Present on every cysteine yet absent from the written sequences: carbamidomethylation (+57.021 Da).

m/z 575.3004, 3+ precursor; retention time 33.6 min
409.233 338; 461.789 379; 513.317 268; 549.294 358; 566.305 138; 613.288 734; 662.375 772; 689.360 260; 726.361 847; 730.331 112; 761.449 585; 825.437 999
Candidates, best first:
1. SADLGVENIVIGM[Oxidation]PHR (prob. 0.90)
Modified residues: oxidation on M13 | Formula: C73H122N22O24S | Precursor error: +4.1 ppm | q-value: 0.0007 | Measured neutral mass: 1722.879 Da
Peak labels:
y3 409.233
y5 613.288
y6 726.361
y7 825.437
y6-CH4SO 662.375

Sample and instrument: Sample organism: Arabidopsis thaliana. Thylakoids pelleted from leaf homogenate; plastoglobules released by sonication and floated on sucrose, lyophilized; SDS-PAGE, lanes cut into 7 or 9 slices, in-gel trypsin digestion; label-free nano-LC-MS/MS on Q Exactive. Conditions of this sample: strain: Col-0; time: 2.5 weeks growth; medium: soil, 16 hour photoperiod. The proteins underwent trypsin digestion. Acquisition instrument: Q Exactive.